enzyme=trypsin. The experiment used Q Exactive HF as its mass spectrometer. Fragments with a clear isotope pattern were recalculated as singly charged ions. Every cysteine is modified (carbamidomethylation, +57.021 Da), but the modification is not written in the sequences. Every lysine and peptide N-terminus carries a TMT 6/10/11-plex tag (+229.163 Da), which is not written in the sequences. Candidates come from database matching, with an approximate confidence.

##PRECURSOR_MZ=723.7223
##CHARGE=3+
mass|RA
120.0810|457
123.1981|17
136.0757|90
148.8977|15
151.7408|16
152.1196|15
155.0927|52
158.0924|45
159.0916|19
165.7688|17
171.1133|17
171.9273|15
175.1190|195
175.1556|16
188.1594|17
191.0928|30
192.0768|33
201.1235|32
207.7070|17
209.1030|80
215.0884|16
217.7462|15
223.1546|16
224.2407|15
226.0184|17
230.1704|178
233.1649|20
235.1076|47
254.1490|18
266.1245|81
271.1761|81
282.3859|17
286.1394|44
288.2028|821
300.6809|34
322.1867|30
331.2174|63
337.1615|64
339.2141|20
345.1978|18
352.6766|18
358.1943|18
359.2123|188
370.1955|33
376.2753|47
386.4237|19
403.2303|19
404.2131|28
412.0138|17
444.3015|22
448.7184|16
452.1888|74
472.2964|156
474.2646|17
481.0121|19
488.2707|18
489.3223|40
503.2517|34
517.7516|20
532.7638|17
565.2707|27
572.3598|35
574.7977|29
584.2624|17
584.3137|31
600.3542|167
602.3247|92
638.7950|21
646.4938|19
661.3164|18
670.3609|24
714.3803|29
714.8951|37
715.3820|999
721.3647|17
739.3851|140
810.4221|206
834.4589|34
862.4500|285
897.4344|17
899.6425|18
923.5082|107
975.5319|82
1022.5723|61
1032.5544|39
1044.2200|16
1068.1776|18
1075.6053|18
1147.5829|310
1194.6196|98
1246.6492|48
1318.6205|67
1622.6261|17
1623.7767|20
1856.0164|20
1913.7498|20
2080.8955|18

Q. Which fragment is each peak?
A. y1 +R 175.1190 | y2 +L 288.2028 | y3 +D 403.2303 | y4 +A 474.2646 | y5 +Q 602.3247 | y6 +H 739.3851 | y6^2 370.1955 | y7 +A 810.4221 | y8 +I 923.5082 | y9 +V 1022.5723 | y11 +GD 1194.6196 | b1 +E 359.2123 | b2 +L 472.2964 | b3 +Q 600.3542 | b4 +D 715.3820 | b5 +F 862.4500 | b6 +L 975.5319 | b7 +G 1032.5544 | b8 +D 1147.5829 | b9 +V 1246.6492 | y1-NH3 158.0924 | y2-NH3 271.1761 | y5-H2O 584.3137 | a1 331.2174 | a2 444.3015 | a3 572.3598 | a5 834.4589 | internal LG 171.1133 | internal AH 209.1030 | internal HQ 266.1245 | internal LGD 286.1394 | internal IAH 322.1867 | internal AHQ 337.1615 | internal HQAD 452.1888 | imm(F) 120.0810 | tag ion 230.1704

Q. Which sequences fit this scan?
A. ELQDFLGDVIAHQADLR
Confidence in the match: 99%

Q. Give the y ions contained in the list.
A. y1, y2, y3, y4, y5, y6, y7, y8, y9 and y11.